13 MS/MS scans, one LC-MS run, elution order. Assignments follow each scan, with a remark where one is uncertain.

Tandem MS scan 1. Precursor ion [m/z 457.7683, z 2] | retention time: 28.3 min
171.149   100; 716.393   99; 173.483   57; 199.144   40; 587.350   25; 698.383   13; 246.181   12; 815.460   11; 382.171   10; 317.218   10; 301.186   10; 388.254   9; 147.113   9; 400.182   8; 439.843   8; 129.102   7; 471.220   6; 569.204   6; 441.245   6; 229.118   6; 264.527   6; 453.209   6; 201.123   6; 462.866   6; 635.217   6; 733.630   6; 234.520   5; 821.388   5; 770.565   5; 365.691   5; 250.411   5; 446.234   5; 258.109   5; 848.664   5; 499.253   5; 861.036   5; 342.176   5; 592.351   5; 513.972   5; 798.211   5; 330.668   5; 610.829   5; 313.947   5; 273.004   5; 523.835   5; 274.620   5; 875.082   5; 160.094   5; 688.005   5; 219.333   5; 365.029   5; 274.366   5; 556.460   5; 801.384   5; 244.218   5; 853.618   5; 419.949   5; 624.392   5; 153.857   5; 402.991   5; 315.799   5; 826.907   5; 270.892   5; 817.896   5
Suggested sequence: VVEGAAAAVK, probability 99%
Ions assigned:
| m/z | ion |
|---|---|
| 171.149 | a2 |
| 716.393 | y8 |
| 199.144 | b2 |
| 587.350 | y7 |
| 698.383 | y8-H2O |
| 246.181 | y2 |
| 815.460 | y9 |
| 317.218 | y3 |
| 388.254 | y4 |
| 147.113 | y1 |
| 129.102 | y1-H2O |
| 229.118 | internal VE |
| 201.123 | internal VE-CO |
| 258.109 | internal EGA |

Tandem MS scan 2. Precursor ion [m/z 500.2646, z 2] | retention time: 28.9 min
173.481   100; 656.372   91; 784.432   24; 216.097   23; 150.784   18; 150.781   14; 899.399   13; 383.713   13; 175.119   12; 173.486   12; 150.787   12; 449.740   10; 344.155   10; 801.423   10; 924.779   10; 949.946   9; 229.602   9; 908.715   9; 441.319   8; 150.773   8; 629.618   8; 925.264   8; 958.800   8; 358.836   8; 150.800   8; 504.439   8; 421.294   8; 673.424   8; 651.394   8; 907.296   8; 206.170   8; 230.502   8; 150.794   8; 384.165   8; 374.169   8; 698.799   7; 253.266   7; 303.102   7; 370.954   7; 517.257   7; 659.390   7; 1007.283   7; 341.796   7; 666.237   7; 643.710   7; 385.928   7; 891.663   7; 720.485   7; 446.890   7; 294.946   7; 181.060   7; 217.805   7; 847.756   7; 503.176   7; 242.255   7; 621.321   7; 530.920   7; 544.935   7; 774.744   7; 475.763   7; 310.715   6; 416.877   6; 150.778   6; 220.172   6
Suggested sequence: SQQPELAAR, probability 90%
Ions assigned:
| m/z | ion |
|---|---|
| 656.372 | y6 |
| 784.432 | y7 |
| 216.097 | b2 |
| 383.713 | y7-H2O 2+ |
| 175.119 | y1 |
| 344.155 | b3 |

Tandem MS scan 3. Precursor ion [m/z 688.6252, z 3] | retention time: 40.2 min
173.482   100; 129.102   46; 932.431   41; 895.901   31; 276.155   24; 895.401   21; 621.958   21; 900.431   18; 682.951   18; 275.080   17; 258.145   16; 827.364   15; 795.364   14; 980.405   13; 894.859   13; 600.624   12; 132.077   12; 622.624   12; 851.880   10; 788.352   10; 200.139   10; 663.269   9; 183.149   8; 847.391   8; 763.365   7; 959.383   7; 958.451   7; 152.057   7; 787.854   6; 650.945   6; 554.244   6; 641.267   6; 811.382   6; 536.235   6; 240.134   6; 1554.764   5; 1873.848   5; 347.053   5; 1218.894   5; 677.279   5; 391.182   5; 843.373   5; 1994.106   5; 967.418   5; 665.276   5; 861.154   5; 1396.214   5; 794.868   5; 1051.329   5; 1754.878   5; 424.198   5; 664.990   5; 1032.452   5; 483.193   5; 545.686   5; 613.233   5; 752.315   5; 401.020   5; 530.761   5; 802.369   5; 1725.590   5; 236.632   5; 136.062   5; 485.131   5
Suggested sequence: NC[+57.0215]SQSERDEFEKYDEK, probability 99%
Ions assigned:
| m/z | ion |
|---|---|
| 129.102 | y1-H2O |
| 895.901 | y14 2+ isotope |
| 276.155 | y2 |
| 895.401 | y14 2+ |
| 682.951 | prec-NH3 3+ |
| 275.080 | b2 |
| 258.145 | y2-H2O |
| 894.859 | b14 2+ |
| 851.880 | y13 2+ |
| 788.352 | y12 2+ isotope |
| 959.383 | b15 2+ |
| 958.451 | y7 |
| 787.854 | y12 2+ |
| 554.244 | y4 |
| 811.382 | y6 |
| 536.235 | y4-H2O |
| 391.182 | y3 |
| 843.373 | y13-NH3 2+ |

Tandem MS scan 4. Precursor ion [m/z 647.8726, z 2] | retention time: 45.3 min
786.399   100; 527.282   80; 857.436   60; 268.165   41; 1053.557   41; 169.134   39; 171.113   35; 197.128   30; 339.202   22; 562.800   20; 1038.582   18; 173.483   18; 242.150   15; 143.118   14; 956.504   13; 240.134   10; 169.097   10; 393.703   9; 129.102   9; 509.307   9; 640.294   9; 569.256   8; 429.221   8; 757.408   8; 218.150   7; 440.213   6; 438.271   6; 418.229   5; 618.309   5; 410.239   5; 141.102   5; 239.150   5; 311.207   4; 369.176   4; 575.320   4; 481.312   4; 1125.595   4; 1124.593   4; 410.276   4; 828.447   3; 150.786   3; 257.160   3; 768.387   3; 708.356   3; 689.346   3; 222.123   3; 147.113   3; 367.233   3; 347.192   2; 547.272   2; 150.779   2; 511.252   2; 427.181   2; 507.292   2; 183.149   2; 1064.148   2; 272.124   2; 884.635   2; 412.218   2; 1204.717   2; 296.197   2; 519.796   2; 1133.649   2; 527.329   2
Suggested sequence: KQPLAPEAEIAK, probability 90%
Ions assigned:
| m/z | ion |
|---|---|
| 1038.582 | y10 |
| 240.134 | b2-NH3 |
| 129.102 | y1-H2O |
| 757.408 | y7 |
| 218.150 | y2 |
| 239.150 | b2-H2O |
| 828.447 | y8 |
| 257.160 | b2 |
| 147.113 | y1 |
| 519.796 | y10 2+ |

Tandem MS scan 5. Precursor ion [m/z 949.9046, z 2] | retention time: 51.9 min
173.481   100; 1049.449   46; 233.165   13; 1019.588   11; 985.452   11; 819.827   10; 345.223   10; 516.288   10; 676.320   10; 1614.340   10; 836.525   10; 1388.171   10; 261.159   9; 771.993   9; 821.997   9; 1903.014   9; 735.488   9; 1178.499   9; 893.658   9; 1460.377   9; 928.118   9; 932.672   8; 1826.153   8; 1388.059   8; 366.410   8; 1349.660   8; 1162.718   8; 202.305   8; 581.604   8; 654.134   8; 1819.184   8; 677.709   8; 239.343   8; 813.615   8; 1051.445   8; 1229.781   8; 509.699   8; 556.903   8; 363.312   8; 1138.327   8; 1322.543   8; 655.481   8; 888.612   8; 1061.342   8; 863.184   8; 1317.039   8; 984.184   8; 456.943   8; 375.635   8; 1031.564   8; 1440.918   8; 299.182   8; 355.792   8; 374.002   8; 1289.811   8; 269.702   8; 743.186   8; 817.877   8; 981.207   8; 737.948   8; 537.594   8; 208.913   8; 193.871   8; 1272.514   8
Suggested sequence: IFNSDGSEPEM[+15.9949]C[+57.0215]GNGIR, probability 90%
Ions assigned:
| m/z | ion |
|---|---|
| 1049.449 | y9 |
| 233.165 | a2 |
| 985.452 | y9-CH4SO |
| 819.827 | y15 2+ |
| 345.223 | y3 |
| 516.288 | y5 |
| 676.320 | y6 |
| 261.159 | b2 |
| 1178.499 | y10 |
| 1322.543 | y12 |

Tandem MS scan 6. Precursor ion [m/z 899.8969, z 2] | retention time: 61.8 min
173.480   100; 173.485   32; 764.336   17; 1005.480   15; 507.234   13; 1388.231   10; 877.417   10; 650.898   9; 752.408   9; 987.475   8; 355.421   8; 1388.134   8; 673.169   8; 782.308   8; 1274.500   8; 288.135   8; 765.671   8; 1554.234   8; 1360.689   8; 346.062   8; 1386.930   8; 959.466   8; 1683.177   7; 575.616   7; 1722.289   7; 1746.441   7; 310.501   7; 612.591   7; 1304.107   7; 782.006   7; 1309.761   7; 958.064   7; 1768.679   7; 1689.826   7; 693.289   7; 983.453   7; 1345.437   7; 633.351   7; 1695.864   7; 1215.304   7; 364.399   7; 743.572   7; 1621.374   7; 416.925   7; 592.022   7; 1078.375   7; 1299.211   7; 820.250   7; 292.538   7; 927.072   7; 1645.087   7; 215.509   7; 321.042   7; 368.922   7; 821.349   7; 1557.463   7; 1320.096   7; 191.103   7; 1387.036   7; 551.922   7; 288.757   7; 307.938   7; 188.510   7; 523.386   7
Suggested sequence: FTGMNQDQIEQATC[+57.0215]R, probability 90%
Ions assigned:
| m/z | ion |
|---|---|
| 764.336 | y6 |
| 1005.480 | y8 |
| 507.234 | y4 |
| 877.417 | y7 |
| 987.475 | y8-H2O |
| 288.135 | b3-H2O |

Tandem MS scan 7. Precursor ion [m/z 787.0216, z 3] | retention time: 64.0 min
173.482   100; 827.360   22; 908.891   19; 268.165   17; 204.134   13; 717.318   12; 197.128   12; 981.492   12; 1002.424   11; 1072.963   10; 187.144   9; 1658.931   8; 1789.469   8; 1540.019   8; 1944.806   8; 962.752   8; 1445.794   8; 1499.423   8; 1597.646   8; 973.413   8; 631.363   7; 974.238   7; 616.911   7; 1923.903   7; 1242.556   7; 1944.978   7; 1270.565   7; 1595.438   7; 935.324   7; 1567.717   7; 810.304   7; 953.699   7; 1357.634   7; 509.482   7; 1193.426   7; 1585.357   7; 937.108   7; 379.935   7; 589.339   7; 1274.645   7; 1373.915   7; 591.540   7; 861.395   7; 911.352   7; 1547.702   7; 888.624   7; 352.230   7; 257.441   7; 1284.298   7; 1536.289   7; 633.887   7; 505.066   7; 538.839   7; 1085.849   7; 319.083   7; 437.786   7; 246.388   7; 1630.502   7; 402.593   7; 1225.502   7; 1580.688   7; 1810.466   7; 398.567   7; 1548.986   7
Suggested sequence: LTAAGEYGYYC[+57.0215]EPHQGAGMVGK, probability 90%
Ions assigned:
| m/z | ion |
|---|---|
| 827.360 | y15 2+ |
| 908.891 | y16 2+ |
| 268.165 | b3-H2O |
| 204.134 | y2 |
| 717.318 | y13 2+ |
| 197.128 | b2-H2O |
| 981.492 | y10 |
| 1072.963 | y20 2+ |
| 187.144 | a2 |
| 973.413 | y17 2+ |
| 1270.565 | y12 |

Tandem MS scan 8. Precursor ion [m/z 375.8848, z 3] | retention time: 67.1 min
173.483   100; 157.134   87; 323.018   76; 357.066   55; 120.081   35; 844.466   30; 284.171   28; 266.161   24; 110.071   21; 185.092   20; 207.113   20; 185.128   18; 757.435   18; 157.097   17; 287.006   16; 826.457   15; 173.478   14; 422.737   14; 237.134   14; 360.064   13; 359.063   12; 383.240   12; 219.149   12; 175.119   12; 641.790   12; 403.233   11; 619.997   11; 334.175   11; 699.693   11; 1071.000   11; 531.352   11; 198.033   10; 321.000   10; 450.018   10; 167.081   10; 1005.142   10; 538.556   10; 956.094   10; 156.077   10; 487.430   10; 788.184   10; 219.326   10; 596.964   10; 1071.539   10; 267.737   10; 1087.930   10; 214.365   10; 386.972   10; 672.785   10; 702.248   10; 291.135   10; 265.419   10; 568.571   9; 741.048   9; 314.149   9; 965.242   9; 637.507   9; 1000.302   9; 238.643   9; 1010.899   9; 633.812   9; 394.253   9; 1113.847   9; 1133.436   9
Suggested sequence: ALPSFVQVHK, probability 75%
Ions assigned:
| m/z | ion |
|---|---|
| 157.134 | a2 |
| 120.081 | F immonium |
| 844.466 | y7 |
| 284.171 | y2 |
| 266.161 | y2-H2O |
| 110.071 | H immonium |
| 185.128 | b2 |
| 757.435 | y6 |
| 826.457 | y7-H2O |
| 422.737 | y7 2+ |
| 383.240 | y3 |
| 334.175 | internal SFV |

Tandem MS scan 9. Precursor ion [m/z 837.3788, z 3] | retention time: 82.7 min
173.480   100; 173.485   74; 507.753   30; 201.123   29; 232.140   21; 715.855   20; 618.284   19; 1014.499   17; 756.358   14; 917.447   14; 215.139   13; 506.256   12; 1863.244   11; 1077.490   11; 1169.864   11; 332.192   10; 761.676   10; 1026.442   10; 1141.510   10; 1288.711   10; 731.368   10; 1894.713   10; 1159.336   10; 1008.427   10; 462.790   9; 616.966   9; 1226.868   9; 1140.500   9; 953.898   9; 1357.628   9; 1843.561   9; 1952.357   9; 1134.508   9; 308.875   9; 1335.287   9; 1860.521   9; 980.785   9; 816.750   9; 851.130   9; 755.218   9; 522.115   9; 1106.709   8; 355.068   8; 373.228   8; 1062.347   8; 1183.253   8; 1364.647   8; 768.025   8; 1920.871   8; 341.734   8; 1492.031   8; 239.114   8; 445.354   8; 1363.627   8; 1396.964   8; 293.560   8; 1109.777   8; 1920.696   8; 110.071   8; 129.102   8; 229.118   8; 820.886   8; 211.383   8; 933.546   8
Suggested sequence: DIETDSTHTFPDHPWLSSPDGR, probability 90%
Ions assigned:
| m/z | ion |
|---|---|
| 507.753 | y9 2+ |
| 201.123 | a2 |
| 232.140 | y2 |
| 618.284 | y6 |
| 1014.499 | y9 |
| 917.447 | y8 |
| 1141.510 | y20 2+ |
| 731.368 | y7 |
| 1363.627 | y12 |
| 110.071 | H immonium |
| 229.118 | b2 |

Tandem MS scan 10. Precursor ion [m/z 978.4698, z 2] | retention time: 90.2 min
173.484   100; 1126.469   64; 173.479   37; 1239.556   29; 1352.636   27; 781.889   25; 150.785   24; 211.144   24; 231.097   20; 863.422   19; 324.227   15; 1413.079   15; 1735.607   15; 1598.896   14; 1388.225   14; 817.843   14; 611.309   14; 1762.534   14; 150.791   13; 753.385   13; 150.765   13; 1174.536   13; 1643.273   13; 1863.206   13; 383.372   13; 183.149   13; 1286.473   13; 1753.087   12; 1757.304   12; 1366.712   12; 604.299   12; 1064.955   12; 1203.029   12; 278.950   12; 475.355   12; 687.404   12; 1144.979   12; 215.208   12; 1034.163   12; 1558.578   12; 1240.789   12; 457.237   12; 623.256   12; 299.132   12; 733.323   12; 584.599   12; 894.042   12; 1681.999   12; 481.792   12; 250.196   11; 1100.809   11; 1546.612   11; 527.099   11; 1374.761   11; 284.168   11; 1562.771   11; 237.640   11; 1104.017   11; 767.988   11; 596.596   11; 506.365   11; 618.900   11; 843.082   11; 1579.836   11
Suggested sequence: TEYPIIIGGQNFGC[+57.0215]GSSR, probability 90%
Ions assigned:
| m/z | ion |
|---|---|
| 1126.469 | y11 |
| 1239.556 | y12 |
| 1352.636 | y13 |
| 781.889 | y15 2+ |
| 231.097 | b2 |
| 863.422 | y16 2+ |
| 324.227 | internal PII |
| 604.299 | b5 |
| 623.256 | y6 |
| 1562.771 | y15 |

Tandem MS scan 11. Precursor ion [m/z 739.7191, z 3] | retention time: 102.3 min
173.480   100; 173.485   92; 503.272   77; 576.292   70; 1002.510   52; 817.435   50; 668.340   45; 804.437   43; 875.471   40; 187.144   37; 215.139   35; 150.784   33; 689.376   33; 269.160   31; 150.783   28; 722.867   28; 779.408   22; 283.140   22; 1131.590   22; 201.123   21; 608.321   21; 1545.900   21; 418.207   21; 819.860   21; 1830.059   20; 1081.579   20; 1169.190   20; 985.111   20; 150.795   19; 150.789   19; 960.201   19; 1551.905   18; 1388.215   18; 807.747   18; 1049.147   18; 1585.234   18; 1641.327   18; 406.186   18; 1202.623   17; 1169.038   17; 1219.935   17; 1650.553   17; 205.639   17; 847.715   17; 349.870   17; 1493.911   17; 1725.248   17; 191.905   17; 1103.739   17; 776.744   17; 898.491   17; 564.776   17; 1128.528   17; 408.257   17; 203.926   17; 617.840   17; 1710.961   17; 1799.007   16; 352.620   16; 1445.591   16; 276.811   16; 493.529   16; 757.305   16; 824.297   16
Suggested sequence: LTPANYIGNAAQQATSLPHHL, probability 90%
Ions assigned:
| m/z | ion |
|---|---|
| 503.272 | y4 |
| 668.340 | y19 3+ |
| 804.437 | y7 |
| 875.471 | y8 |
| 187.144 | a2 |
| 215.139 | b2 |
| 269.160 | y2 |
| 722.867 | y14 2+ |
| 779.408 | y15 2+ |
| 283.140 | internal PAN |
| 1131.590 | y10 |
| 1202.623 | y11 |
Probable second peptide in the scan: TLSIDEM[+15.9949]LPAVSQGAIGIAC[+57.0215]R (3+), giving y3 406.186, y5 576.292, y6 689.376, y8 817.435

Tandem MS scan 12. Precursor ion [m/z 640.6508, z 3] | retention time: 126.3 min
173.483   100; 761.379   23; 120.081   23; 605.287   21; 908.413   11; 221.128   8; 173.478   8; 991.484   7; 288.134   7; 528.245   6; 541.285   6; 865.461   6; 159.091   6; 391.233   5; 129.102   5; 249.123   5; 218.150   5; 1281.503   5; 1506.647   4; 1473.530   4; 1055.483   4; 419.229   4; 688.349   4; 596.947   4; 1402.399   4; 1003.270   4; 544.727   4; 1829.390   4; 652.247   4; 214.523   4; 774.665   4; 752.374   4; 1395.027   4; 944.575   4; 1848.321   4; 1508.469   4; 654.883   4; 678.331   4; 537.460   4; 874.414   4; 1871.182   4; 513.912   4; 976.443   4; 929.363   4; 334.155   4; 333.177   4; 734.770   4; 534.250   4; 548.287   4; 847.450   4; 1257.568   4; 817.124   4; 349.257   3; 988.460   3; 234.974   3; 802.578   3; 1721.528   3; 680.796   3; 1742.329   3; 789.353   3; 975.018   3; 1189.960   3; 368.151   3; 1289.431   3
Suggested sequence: FTGLFWLFM[+15.9949]GVANSDAK, probability 99%
Ions assigned:
| m/z | ion |
|---|---|
| 761.379 | y8 |
| 120.081 | F immonium |
| 605.287 | y6 |
| 908.413 | y9 |
| 221.128 | a2 |
| 991.484 | y10-CH4SO |
| 288.134 | b3-H2O |
| 528.245 | y10 2+ |
| 865.461 | b7 |
| 159.091 | W immonium |
| 391.233 | a4 |
| 129.102 | y1-H2O |
| 249.123 | b2 |
| 218.150 | y2 |
| 1055.483 | y10 |
| 419.229 | b4 |
| 752.374 | b6 |
| 333.177 | y3 |
| 534.250 | y5 |
| 548.287 | b5-H2O |
| 847.450 | b7-H2O |

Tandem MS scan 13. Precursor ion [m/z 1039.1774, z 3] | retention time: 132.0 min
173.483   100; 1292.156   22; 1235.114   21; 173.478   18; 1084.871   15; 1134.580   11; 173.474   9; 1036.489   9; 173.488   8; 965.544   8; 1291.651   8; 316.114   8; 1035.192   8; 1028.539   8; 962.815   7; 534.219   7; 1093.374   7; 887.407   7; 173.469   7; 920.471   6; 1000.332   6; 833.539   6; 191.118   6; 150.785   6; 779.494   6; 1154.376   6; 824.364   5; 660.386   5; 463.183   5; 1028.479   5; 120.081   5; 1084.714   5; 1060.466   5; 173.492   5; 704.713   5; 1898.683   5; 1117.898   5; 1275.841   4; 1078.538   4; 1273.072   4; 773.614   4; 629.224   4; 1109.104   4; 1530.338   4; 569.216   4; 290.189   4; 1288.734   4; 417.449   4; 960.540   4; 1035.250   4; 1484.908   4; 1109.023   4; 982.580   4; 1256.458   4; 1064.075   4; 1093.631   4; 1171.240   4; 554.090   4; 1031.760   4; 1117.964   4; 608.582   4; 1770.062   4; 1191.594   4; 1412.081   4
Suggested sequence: AFDEAISDLDSLGEDSYKDSALIMQLLR, probability 60%
Ions assigned:
| m/z | ion |
|---|---|
| 1292.156 | y23 2+ isotope |
| 1235.114 | y22 2+ |
| 1291.651 | y23 2+ |
| 534.219 | b5 |
| 191.118 | a2 |
| 660.386 | y5 |
| 463.183 | b4 |
| 120.081 | F immonium |
| 1191.594 | y21 2+ |

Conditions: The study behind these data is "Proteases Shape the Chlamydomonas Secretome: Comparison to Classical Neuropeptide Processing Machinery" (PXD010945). Taxonomy: Chlamydomonas reinhardtii. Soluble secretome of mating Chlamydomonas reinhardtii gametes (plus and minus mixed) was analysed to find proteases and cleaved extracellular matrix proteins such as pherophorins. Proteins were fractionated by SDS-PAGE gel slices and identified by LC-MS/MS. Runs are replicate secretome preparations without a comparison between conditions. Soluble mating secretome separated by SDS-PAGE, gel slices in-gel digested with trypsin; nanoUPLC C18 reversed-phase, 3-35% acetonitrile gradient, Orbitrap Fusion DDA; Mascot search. Experimental condition: material: soluble secretome of mating gametes; extract: SDS-PAGE gel slice, tryptic digest. Protease: trypsin. Fragmentation: HCD; instrument: Orbitrap Fusion.